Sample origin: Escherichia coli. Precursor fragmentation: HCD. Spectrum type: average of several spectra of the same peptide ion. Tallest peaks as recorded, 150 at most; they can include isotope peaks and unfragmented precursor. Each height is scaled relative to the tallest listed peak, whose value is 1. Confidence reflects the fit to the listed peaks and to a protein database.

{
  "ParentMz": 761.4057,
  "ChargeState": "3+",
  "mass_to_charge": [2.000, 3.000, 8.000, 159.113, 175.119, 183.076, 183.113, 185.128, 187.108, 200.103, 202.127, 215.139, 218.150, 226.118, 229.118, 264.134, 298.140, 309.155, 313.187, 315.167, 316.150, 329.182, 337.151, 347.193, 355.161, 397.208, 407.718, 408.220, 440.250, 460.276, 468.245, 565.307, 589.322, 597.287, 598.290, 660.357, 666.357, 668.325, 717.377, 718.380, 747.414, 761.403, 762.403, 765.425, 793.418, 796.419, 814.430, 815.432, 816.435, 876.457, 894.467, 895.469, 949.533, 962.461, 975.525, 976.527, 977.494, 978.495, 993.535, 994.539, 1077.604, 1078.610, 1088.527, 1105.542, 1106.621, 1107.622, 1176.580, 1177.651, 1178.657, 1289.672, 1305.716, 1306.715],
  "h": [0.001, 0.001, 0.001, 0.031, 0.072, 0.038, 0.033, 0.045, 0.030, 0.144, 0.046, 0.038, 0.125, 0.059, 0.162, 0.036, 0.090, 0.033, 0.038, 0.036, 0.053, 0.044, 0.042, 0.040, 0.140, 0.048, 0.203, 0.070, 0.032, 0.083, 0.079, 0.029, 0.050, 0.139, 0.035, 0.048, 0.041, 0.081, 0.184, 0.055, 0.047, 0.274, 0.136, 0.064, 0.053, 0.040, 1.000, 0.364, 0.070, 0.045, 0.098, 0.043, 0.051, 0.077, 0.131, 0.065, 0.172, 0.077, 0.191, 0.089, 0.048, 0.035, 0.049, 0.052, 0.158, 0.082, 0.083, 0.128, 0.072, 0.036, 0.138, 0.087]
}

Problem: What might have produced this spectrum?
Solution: {"DISVQLHTVIAQYPGAELEAK": "99%"}

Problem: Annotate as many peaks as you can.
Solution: 159.113 [internal SV-CO], 185.128 [internal IA], 187.108 [internal SV], 200.103 [internal AQ], 218.150 [y2], 226.118 [internal PGA], 229.118 [b2], 298.140 [b3-H2O], 313.187 [internal IAQ], 315.167 [internal SVQ], 316.150 [b3], 329.182 [y3-H2O], 347.193 [y3], 355.161 [internal PGAE], 407.718 [y8++], 408.220 [y8++ isotope], 460.276 [y4], 468.245 [internal PGAEL], 589.322 [y5], 597.287 [internal PGAELE], 598.290 [internal PGAELE isotope], 660.357 [y6], 717.377 [y7], 718.380 [y7 isotope], 761.403 [p+++], 765.425 [a7], 793.418 [b7], 796.419 [y8-H2O], 814.430 [y8], 815.432 [y8 isotope], 816.435 [y8 2nd isotope], 876.457 [b8-H2O], 894.467 [b8], 895.469 [b8 isotope], 975.525 [b9-H2O], 976.527 [b9-H2O isotope], 977.494 [y9], 978.495 [y9 isotope], 993.535 [b9], 994.539 [b9 isotope], 1078.610 [a10], 1088.527 [y10-NH3], 1105.542 [y10], 1106.621 [b10], 1107.622 [b10 isotope], 1176.580 [y11], 1177.651 [b11], 1178.657 [b11 isotope], 1289.672 [y12], 1305.716 [b12], 1306.715 [b12 isotope]

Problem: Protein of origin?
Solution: Trehalose-6-phosphate phosphatase (otsB, P31678), residues 105 to 125.

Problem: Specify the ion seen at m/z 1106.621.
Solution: At m/z 1106.621 the ion is b10, which denotes the first 10 residues (DISVQLHTVI), charge 1+.